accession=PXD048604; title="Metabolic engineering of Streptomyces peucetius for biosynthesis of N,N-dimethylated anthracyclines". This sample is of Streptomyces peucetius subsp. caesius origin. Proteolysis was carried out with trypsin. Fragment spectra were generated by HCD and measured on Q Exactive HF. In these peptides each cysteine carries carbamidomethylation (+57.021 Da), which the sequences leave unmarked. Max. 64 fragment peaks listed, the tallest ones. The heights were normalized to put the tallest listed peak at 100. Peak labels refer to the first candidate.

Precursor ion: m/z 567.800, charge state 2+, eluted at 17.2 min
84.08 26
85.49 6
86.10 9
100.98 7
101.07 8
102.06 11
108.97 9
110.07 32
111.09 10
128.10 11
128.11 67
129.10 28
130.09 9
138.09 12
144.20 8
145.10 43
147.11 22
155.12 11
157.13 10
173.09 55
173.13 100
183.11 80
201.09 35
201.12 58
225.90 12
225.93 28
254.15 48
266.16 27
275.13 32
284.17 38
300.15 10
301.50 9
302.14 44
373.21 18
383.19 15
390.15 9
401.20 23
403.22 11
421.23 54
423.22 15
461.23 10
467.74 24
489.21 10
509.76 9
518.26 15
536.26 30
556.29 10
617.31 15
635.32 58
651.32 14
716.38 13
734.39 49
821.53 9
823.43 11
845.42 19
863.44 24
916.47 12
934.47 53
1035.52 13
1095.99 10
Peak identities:
y1 147.11
y2 284.17
y3 421.23
y4 536.26
y5 635.32
y6 734.39
y7 863.44
y8 934.47
y8^2 467.74
y9 1035.52
y9^2 518.26
b2 201.12
b4 401.20
y1-H2O 129.10
y1-NH3 130.09
y2-H2O 266.16
y3-H2O 403.22
y5-H2O 617.31
y6-H2O 716.38
y7-H2O 845.42
y7-H2O^2 423.22
y8-H2O 916.47
b2-H2O 183.11
b3-H2O 254.15
b4-H2O 383.19
a2 173.13
a4 373.21
TA-CO internal 145.10
TA internal 173.09
AE internal 201.09
HH internal 275.13
AEV internal 300.15
TAE internal 302.14
DHH internal 390.15
immonium K-NH3 84.08
immonium E 102.06
immonium H 110.07
Candidate: VTAEVVDHHK
Confidence: 0.99
Modifications: none; Calculated mass: 1133.5829 Da; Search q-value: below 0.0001; Protein match: Large ribosomal subunit protein bL21 (rplU, A0ABY6I552); Taxon: Streptomyces peucetius; Observed mass: 1133.585 Da; Order not fixed by the main ion series: none